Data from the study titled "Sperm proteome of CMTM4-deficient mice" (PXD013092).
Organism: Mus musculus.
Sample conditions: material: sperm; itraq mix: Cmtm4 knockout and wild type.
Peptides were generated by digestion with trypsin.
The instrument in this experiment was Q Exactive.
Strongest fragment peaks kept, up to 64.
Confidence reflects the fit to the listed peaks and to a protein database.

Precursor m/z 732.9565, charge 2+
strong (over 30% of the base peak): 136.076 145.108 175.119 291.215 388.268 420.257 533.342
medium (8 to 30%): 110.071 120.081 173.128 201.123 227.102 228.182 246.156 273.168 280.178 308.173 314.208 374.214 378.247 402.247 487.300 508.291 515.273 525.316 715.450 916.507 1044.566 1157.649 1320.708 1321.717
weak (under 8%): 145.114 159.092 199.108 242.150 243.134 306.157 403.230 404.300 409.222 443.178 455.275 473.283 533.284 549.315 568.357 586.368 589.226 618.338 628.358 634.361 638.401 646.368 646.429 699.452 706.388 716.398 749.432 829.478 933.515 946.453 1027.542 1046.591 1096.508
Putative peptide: [+144.1021]-QLSLLQLFSK[+144.1021], probability 99%
Modified residues: an iTRAQ 4-plex tag on the N-terminus and an iTRAQ 4-plex tag on K10
Error: +2.0 ppm
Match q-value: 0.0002
Organism: Mus musculus
Peaks accounted for:
291.215,y1
378.247,y2
525.316,y3
638.401,y4
273.168,b1
473.283,b3
586.368,b4
699.452,b5
508.291,y3-NH3
749.432,y5-NH3
455.275,b3-H2O
568.357,b4-H2O
314.208,LSL internal
120.081,imm. F
145.108,tag ion